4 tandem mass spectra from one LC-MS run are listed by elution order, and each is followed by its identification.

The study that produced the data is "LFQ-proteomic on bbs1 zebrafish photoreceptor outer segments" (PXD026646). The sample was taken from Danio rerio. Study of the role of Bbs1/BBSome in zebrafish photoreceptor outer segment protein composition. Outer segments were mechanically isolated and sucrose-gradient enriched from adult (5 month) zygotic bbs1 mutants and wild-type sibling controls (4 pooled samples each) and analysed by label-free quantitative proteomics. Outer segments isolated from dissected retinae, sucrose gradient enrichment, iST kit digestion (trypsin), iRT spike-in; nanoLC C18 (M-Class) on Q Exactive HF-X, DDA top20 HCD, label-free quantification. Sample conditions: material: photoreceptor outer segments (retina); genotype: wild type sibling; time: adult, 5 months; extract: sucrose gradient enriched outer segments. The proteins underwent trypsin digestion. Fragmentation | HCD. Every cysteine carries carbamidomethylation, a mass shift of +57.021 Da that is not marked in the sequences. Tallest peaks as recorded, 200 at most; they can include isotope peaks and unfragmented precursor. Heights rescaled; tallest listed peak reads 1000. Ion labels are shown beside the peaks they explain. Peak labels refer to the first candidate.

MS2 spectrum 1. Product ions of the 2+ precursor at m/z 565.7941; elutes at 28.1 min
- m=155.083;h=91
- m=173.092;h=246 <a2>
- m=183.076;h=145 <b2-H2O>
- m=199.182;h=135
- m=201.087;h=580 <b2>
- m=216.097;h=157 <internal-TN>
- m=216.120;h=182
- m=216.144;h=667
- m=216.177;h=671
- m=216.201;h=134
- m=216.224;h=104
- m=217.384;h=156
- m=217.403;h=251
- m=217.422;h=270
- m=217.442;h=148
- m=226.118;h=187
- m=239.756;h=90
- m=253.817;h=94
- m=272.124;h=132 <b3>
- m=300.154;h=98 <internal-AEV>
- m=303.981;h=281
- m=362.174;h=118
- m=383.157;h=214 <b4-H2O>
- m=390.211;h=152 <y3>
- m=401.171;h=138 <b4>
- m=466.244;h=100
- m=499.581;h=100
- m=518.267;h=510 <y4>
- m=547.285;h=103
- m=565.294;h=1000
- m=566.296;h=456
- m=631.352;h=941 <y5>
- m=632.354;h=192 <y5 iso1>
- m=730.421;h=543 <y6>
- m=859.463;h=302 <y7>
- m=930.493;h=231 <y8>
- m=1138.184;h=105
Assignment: EAAEVLQTNR, firm
Error: +0.8 ppm
Cleavages seen: 6 of 9

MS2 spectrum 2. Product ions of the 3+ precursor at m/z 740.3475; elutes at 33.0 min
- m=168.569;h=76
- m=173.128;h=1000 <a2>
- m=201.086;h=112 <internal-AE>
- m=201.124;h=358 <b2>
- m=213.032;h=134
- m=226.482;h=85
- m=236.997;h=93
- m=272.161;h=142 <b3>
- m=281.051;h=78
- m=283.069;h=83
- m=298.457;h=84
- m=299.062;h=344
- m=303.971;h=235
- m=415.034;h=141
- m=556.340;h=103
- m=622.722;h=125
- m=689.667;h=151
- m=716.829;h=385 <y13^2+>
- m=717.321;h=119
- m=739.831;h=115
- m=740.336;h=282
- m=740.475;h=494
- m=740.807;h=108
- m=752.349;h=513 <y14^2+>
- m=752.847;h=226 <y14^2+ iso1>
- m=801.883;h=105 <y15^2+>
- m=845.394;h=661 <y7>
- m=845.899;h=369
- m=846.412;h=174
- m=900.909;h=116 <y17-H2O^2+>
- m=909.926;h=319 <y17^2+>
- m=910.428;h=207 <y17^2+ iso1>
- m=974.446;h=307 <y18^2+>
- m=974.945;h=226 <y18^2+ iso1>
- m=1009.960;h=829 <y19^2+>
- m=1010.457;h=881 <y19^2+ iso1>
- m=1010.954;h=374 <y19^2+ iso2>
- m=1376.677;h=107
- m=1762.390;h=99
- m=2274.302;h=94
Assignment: SIAEESVAGSGEEKPEEESVR, good
Error: -1.4 ppm
Cleavages seen: 7 of 20

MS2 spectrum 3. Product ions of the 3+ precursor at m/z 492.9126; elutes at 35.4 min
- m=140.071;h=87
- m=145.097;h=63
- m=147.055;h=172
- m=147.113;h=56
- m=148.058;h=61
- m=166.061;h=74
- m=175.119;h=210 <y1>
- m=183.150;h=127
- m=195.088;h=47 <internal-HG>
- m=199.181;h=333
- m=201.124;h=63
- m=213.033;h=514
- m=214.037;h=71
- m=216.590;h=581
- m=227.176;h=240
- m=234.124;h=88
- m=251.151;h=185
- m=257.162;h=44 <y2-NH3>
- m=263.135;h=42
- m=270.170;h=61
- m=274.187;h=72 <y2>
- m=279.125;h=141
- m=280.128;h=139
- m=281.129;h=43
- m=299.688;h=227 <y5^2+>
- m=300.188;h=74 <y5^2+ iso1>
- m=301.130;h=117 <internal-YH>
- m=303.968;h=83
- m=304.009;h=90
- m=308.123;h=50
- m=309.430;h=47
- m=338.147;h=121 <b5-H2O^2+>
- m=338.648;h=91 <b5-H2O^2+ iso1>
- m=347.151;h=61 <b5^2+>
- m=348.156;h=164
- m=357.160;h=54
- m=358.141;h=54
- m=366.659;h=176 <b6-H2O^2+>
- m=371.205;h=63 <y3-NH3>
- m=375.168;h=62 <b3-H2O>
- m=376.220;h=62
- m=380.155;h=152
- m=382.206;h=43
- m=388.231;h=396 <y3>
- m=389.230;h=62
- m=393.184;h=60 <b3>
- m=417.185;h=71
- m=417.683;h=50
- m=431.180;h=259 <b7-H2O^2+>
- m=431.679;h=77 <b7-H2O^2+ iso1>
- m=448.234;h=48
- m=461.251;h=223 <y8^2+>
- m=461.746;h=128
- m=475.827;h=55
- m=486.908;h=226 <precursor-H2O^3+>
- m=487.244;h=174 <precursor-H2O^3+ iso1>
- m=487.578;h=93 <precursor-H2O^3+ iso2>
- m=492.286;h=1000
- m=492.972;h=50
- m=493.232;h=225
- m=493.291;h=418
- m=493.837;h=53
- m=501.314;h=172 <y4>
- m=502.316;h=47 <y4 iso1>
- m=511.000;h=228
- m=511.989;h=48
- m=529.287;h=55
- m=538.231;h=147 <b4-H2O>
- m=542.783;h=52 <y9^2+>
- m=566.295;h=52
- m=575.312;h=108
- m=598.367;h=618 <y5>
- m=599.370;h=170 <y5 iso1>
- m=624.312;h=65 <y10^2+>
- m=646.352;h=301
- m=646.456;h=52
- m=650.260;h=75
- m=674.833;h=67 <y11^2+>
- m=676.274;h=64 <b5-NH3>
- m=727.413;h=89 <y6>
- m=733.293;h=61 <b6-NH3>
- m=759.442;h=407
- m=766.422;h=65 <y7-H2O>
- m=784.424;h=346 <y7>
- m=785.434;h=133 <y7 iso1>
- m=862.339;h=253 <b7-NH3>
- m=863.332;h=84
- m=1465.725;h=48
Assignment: QTYYHGEPINVR, firm
Error: +0.2 ppm
Cleavages seen: 11 of 11

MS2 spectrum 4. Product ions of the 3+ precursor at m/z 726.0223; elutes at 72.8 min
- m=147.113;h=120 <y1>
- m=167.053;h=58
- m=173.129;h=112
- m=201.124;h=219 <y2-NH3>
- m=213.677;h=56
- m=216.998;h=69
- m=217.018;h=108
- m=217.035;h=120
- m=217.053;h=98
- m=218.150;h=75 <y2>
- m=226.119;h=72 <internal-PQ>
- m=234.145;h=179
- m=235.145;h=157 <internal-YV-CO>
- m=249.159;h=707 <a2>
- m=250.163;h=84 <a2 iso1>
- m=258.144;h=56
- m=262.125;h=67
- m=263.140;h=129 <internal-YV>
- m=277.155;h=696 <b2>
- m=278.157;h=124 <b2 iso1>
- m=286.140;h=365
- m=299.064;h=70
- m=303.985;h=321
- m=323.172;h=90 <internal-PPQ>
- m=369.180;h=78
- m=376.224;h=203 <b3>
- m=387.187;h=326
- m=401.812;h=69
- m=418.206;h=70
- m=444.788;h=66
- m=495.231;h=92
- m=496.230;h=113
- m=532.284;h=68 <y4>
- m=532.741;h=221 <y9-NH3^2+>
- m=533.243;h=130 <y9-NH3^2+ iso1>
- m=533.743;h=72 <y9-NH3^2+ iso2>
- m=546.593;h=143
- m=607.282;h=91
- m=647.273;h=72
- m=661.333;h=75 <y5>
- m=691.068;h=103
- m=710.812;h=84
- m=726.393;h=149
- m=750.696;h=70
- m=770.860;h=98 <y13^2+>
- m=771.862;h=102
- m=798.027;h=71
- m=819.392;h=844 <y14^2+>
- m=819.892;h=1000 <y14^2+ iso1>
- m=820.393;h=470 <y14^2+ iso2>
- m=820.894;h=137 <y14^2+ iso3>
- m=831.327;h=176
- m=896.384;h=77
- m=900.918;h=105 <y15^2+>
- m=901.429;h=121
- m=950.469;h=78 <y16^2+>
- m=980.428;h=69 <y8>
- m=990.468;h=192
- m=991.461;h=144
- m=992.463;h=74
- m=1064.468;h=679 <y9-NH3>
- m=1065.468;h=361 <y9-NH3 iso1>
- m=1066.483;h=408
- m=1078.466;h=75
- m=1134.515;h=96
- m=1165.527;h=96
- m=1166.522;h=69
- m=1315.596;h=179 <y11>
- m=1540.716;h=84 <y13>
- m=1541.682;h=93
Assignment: LYVYPPQPHTFGDEWQAK, firm
Error: +1.2 ppm
Cleavages seen: 10 of 17